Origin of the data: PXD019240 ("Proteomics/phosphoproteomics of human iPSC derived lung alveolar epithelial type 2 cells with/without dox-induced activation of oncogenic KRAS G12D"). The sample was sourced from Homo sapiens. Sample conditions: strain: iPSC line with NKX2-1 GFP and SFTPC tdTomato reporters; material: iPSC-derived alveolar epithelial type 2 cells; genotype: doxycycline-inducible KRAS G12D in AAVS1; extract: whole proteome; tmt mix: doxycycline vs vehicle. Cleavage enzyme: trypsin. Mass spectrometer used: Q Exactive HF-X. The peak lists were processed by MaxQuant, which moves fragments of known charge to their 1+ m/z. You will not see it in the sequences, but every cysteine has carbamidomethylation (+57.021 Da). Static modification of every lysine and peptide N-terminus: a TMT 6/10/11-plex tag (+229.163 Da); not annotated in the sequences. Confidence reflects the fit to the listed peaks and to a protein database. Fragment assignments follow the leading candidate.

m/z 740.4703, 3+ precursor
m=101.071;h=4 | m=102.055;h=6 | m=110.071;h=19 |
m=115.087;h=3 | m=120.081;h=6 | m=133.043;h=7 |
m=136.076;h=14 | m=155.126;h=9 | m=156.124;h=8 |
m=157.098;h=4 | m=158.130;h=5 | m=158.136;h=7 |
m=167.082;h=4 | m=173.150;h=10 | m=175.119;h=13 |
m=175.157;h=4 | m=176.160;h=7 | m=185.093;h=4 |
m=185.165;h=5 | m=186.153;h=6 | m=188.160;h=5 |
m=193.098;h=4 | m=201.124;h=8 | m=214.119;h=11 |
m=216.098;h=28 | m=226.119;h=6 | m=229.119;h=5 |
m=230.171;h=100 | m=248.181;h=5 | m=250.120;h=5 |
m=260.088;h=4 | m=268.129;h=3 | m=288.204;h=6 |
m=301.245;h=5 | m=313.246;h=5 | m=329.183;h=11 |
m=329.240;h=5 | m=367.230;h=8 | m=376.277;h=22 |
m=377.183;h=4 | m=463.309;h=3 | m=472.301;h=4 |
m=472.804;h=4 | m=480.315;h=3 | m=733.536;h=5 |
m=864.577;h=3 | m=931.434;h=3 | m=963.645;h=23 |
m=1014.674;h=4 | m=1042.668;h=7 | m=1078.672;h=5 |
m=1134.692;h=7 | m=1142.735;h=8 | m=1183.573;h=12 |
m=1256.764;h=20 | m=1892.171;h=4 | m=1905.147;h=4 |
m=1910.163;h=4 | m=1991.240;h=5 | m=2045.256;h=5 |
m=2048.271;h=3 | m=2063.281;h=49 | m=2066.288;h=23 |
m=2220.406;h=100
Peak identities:
mz,ion
101.071,imm. Q
102.055,imm. E
230.171,intact tag
301.245,a1
329.240,b1
376.277,y1
472.301,b4^2
472.804,b4^2+i
733.536,y2
864.577,y3
963.645,y4
1014.674,a5
1042.668,b5
1078.672,y5
1256.764,b7
Putative peptide: VKQEVVDVMKK (0.90)
Mods: only the fixed ones | Elemental formula: C89[13C]16H183N19[15N]4O25S | Calculated mass: 2218.3894 Da | Precursor mass error: -0.2 ppm | Bond coverage: 8 of 10 | Protein match: Golgin subfamily A member 4 (GOLGA4, Q13439) | Location: 462-472 | Precursor neutral mass: 2218.389 Da | Order taken from the database: K2-E4